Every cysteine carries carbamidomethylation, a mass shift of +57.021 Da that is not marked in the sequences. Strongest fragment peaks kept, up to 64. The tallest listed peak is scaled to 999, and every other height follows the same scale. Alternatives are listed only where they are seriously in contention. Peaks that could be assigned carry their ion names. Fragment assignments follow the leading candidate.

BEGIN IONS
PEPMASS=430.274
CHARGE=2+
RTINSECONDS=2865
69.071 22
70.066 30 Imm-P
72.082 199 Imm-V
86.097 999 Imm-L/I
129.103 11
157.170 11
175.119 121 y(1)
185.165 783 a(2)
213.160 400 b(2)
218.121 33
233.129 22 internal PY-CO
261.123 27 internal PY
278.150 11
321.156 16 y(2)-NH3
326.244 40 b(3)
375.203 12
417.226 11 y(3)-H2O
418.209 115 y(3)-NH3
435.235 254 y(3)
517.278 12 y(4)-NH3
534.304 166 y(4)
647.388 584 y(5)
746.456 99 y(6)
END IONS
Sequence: IVIVPYR
Assignment confidence: 0.99
Competing matches: none
Modified residues: none | Monoisotopic mass: 858.5327 Da | Matched intensity: 97% | Cleavages seen: 5 of 6 | From protein: Aminotransferase, class V (MXAN_5155, Q1D215) | Location: 326-332 | Organism: Myxococcus xanthus | Observed mass: 858.533 Da | Residues whose order the peaks leave open: P5-Y6

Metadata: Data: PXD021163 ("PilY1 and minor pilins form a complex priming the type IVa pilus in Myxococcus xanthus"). This one is from Myxococcus xanthus DK 1622. Conditions of this sample: strain: DK1622 derivative. The protease here was trypsin. The experiment used Q Exactive as its mass spectrometer.